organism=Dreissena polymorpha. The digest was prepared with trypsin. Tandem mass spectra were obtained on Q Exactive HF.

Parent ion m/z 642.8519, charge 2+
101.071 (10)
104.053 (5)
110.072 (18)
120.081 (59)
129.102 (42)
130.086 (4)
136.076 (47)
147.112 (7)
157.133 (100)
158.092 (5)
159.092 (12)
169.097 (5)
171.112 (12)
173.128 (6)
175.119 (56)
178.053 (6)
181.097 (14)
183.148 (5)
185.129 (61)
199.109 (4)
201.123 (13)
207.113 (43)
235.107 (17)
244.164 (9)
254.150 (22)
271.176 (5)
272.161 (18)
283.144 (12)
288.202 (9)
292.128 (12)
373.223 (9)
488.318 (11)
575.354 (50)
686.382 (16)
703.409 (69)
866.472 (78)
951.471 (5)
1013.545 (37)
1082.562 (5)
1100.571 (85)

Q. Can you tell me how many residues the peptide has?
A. Residues: 11.

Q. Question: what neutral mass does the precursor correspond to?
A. 1283.689 Da [(m/z − 1.00728) × 2].

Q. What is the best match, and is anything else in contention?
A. ALSFYQSSILR
P(correct): 0.99

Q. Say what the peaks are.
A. y1 at 175.119 | y2 at 288.202 | y4 at 488.318 | y5 at 575.354 | y6 at 703.409 | y7 at 866.472 | y8 at 1013.545 | y9 at 1100.571 | b2 at 185.129 | b3 at 272.161 | y1-NH3 at 158.092 | y2-NH3 at 271.176 | y6-NH3 at 686.382 | y9-H2O at 1082.562 | b3-H2O at 254.150 | a2 at 157.133 | a3 at 244.164 | internal-LS-CO at 173.128 | internal-LS at 201.123 | internal-SF-CO at 207.113 | internal-SF at 235.107 | internal-YQ at 292.128 | imm Q at 101.071 | imm F at 120.081 | imm Y at 136.076